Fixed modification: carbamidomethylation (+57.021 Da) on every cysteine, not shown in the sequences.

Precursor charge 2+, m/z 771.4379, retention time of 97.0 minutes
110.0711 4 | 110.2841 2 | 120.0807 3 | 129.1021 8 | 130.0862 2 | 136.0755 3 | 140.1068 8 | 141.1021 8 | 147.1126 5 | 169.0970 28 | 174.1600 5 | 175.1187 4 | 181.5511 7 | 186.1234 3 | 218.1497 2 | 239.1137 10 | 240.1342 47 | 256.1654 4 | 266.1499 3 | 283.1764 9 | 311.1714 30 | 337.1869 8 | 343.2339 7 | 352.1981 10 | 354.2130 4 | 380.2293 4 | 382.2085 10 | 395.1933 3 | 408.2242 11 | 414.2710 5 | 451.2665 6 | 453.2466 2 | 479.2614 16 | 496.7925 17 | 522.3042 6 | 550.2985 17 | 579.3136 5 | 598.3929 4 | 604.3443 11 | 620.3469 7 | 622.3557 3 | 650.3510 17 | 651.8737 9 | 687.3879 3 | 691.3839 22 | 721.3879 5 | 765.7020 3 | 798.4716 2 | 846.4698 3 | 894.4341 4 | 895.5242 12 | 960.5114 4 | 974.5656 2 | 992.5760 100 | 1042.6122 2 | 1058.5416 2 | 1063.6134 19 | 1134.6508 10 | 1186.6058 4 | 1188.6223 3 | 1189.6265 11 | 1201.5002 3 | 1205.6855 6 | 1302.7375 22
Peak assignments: [(147.11, "y1 +K"), (343.23, "y3 +PV"), (414.27, "y4 +A"), (598.39, "y5 +K(+56.03)"), (798.47, "y7 +AE"), (895.52, "y8 +P"), (992.58, "y9 +P"), (496.79, "y9++"), (1063.61, "y10 +A"), (1134.65, "y11 +A"), (1205.69, "y12 +A"), (1302.74, "y13 +P"), (651.87, "y13++"), (687.39, "y14++ +A"), (169.10, "b2 +PA"), (240.13, "b3 +A"), (337.19, "b4 +P"), (408.22, "b5 +A"), (479.26, "b6 +A"), (550.30, "b7 +A"), (129.10, "y1-H2O"), (130.09, "y1-NH3"), (974.57, "y9-H2O"), (141.10, "a2"), (380.23, "a5"), (451.27, "a6"), (522.30, "a7"), (256.17, "internal-K(+56.03)A"), (266.15, "internal-APP"), (311.17, "internal-AAPA"), (395.19, "internal-PPAE"), (579.31, "internal-PPAEK(+56.03)"), (650.35, "internal-PPAEK(+56.03)A")]
Leading candidate: PAAPAAAPPAEK(+56.03)APVK
Estimated probability: 0.90
Next best: none
Mods: propionylation on K12 | Explained intensity: 72% | Bonds covered: 12 of 15 | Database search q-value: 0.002 | Organism: Homo sapiens | Stretches of unproven order: P1-A2, A10-E11, P14-V15

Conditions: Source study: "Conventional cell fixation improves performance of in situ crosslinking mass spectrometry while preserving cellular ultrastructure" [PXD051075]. The study's record names Escherichia coli and Homo sapiens. The sample: strain: A549; material: cells; treatment: 4% formaldehyde fixation; dose: 1 mM labeling reagent; time: 30 min labeling; medium: Ham's F-12K with 10% FBS. The protease here was trypsin. MS2 spectra: HCD, acquired on Orbitrap Eclipse.